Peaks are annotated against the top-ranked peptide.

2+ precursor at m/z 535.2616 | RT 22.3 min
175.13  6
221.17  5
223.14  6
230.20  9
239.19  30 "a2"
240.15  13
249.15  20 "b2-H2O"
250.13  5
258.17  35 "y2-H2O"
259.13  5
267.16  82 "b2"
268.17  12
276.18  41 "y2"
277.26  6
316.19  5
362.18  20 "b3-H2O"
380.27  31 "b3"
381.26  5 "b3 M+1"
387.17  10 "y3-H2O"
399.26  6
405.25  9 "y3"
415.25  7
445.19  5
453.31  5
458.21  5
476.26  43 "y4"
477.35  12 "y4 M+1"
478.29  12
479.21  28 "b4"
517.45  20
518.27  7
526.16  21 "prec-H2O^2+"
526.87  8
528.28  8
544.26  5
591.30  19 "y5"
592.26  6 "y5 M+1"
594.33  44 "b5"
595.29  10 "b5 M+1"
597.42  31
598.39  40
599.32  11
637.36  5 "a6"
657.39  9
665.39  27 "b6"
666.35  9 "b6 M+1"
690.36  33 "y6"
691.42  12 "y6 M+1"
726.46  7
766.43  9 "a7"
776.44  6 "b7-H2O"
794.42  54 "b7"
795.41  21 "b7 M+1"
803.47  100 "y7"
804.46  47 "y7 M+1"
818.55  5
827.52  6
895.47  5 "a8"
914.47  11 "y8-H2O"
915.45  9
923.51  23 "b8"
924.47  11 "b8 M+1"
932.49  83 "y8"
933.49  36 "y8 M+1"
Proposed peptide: HEIVDAEEK
Confidence in the match: almost certain
Modifications: none | Molecular formula: C45H72N12O18 | Share of listed intensity explained: 78% | Bond coverage: 8 of 8 | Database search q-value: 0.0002 | Measured neutral mass: 1068.509 Da | Order taken from the database: none

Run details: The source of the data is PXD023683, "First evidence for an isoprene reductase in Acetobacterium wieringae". Digestion: trypsin. Data were collected with HCD fragmentation on Orbitrap Fusion Lumos. Fragments were measured at unit resolution, so match them within 0.5 m/z.